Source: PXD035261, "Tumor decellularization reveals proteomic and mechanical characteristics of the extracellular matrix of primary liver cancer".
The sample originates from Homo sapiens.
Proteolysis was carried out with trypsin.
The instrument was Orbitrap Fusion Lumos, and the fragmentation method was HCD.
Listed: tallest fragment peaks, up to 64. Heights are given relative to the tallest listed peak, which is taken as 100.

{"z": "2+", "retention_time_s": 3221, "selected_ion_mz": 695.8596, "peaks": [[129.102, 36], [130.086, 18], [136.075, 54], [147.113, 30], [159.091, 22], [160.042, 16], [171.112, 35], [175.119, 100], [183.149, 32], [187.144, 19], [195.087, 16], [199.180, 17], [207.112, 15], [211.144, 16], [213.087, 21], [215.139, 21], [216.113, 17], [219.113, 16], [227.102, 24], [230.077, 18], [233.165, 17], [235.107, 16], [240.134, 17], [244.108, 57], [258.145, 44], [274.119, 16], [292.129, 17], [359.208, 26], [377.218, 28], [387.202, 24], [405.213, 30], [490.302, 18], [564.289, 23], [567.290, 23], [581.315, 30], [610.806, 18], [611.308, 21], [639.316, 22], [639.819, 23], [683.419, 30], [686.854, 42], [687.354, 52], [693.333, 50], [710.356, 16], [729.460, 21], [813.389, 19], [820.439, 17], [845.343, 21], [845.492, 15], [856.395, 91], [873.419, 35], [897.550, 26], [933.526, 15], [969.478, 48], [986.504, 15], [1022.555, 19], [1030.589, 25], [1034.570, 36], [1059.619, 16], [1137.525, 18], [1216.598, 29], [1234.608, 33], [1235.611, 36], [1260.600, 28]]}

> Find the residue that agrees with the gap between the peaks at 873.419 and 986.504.
The two peaks differ by 113.085; this matches leucine or isoleucine (L/I), residue mass 113.084.

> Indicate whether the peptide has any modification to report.
No, none.

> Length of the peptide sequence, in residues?
Number of residues: 11.

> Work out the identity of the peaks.
175.119 → y1+ +R
581.315 → y4+ +YSR
710.356 → y5+ +E
873.419 → y6+ +Y
986.504 → y7+ +L
567.290 → y8++ +F
610.806 → y9++ +S
639.316 → y10++ +G
171.112 → b2+ +LG
258.145 → b3+ +S
405.213 → b4+ +F
1216.598 → b10+
564.289 → y4-NH3+
693.333 → y5-NH3+
856.395 → y6-NH3+
969.478 → y7-NH3+
1260.600 → y10-NH3+
240.134 → b3-H2O+
387.202 → b4-H2O+
377.218 → a4+
686.854 → parent-H2O++
207.112 → internal SF-CO
235.107 → internal SF
274.119 → internal GSF-H2O
292.129 → internal GSF
136.075 → imm Y
611.308 → y9++ iso1
639.819 → y10++ iso1
687.354 → parent-H2O++ iso1

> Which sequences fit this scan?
{"LGSFLYEYSRR": "99%"}